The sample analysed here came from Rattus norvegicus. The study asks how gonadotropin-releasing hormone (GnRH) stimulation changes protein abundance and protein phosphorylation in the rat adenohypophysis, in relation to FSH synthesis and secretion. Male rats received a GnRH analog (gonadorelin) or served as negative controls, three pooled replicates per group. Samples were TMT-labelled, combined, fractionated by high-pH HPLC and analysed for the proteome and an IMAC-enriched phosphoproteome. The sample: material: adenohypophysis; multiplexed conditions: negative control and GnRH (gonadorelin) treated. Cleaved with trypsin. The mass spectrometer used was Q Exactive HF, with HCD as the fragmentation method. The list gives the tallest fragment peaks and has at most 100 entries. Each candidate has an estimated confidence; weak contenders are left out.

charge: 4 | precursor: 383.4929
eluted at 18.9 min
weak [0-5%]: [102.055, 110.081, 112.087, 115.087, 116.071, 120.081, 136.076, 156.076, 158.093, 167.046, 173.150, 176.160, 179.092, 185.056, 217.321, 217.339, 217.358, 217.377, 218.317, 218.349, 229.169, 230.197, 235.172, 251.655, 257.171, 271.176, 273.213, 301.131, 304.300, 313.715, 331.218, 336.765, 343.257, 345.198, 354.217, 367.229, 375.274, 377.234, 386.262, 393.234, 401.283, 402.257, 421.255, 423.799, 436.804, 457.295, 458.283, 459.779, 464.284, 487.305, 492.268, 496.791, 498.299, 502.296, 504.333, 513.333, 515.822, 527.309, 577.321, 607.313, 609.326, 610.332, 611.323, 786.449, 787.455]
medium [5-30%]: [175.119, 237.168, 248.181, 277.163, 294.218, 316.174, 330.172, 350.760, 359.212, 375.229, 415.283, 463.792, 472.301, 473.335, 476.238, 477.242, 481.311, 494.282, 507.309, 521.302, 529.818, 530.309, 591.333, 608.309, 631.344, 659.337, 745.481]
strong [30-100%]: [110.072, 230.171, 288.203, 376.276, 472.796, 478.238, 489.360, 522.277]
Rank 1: [+229.1629]-K[+229.1629]LEDNPK[+229.1629], probability 0.98
Mods: a TMT 6/10/11-plex tag on the N-terminus, a TMT 6/10/11-plex tag on K1 and a TMT 6/10/11-plex tag on K7
Theoretical neutral mass: 1529.9386 Da
Bond coverage: 6 of 6
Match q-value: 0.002
Peaks accounted for: 102.055: Imm-E; 230.171: cleaved tag; 237.168: y2²⁺; 294.218: b1²⁺; 350.760: b2²⁺; 376.276: y1; 415.283: b3²⁺; 463.792: b4-H2O²⁺; 464.284: b4-NH3²⁺; 472.796: b4²⁺; 473.335: y2; 521.302: b5-NH3²⁺; 529.818: b5²⁺